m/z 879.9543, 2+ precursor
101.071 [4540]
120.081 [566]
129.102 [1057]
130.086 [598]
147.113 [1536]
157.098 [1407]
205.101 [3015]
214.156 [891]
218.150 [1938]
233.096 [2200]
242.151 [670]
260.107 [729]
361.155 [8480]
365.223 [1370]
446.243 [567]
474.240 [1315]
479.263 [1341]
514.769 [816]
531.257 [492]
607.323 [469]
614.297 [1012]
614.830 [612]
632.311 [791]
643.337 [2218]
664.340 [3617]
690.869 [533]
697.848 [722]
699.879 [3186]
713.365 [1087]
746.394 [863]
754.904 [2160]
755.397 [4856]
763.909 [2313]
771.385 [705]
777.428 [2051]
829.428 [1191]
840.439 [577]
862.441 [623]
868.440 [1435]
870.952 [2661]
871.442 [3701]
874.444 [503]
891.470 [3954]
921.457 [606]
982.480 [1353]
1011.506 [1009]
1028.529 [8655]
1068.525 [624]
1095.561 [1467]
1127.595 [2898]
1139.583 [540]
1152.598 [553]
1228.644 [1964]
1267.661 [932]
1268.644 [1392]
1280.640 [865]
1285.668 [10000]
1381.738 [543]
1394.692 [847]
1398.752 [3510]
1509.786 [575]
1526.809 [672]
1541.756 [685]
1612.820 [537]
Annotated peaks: 147.113 (y1), 218.150 (y2), 365.223 (y3), 479.263 (y4), 607.323 (y5), 664.340 (y6), 777.428 (y7), 891.470 (y8), 446.243 (y8²⁺), 1028.529 (y9), 514.769 (y9²⁺), 1127.595 (y10), 1228.644 (y11), 614.830 (y11²⁺), 1285.668 (y12), 643.337 (y12²⁺), 1398.752 (y13), 699.879 (y13²⁺), 1526.809 (y14), 763.909 (y14²⁺), 829.428 (y15²⁺), 233.096 (b2), 361.155 (b3), 474.240 (b4), 531.257 (b5), 632.311 (b6), 868.440 (b8), 982.480 (b9), 1095.561 (b10), 1152.598 (b11), 1280.640 (b12), 1394.692 (b13), 697.848 (b13²⁺), 1541.756 (b14), 771.385 (b14²⁺), 129.102 (y1-H2O), 130.086 (y1-NH3), 874.444 (y8-NH3), 1011.506 (y9-NH3), 1267.661 (y12-H2O), 1268.644 (y12-NH3), 1381.738 (y13-NH3), 690.869 (y13-H2O²⁺), 1509.786 (y14-NH3), 754.904 (y14-H2O²⁺), 755.397 (y14-NH3²⁺), 614.297 (b6-H2O), 713.365 (b7-H2O), 205.101 (a2), 840.439 (a8), 870.952 (precursor-H2O²⁺), 871.442 (precursor-NH3²⁺), 214.156 (int(QI-CO)), 242.151 (int(QI)), 260.107 (int(MQ)), 101.071 (immonium Q), 120.081 (immonium F)
Rank 1: TMQIGTVHNLGQNFAK
Estimated confidence: high, 99%
Alternative assignments: none
Modifications: none | Formula: C76H123N23O23S | Calculated monoisotopic mass: 1757.8883 Da | Error: +3.3 ppm | Bonds covered: 15 of 15 | Taxon: Methanococcus maripaludis | Observed mass: 1757.894 Da

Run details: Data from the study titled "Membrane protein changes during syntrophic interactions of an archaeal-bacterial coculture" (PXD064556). Species listed for the study: Nitratidesulfovibrio vulgaris str. Hildenborough and Methanococcus maripaludis S2. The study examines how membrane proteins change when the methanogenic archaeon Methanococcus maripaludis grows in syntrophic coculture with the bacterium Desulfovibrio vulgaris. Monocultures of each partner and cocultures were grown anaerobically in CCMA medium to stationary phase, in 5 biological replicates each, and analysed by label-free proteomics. Peptides were produced with trypsin as the protease. Spectra were acquired by HCD fragmentation; the instrument was Orbitrap Exploris 480.